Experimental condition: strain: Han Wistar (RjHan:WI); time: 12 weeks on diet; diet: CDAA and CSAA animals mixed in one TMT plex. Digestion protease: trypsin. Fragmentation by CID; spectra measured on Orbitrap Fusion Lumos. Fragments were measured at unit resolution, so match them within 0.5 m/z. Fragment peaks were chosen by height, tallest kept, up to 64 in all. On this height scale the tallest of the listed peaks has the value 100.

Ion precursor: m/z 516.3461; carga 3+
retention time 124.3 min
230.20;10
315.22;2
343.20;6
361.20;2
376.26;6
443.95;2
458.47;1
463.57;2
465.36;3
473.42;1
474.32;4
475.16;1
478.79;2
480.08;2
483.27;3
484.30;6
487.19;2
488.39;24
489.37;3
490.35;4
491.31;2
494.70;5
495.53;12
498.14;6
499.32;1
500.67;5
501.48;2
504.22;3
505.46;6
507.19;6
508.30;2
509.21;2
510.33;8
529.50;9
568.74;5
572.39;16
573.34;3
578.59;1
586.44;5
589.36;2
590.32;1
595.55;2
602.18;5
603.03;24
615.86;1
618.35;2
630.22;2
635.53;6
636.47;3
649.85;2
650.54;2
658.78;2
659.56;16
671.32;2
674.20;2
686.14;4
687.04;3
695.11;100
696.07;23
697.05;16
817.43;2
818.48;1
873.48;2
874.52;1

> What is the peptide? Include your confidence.
  (+229.16)-LFGAK(+229.16)PVK(+229.16) [secure, 99%]

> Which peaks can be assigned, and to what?
488.39 [b5++], 603.03 [y7++], 572.39 [y3+], 529.50 [y6++], 376.26 [y1+], 343.20 [b1+], 586.44 [b7++], 490.35 [b2+], 573.34 [y3+ isotope], 465.36 [y4++], 315.22 [a1+], 618.35 [b4+]

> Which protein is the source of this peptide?
Serpin family F member 2 (Serpinf2, A0A8I6AQI7), residues 255 to 262.

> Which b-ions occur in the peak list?
b1, b2, b4, b5 and b7.

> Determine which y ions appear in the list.
y1, y3, y4, y6 and y7.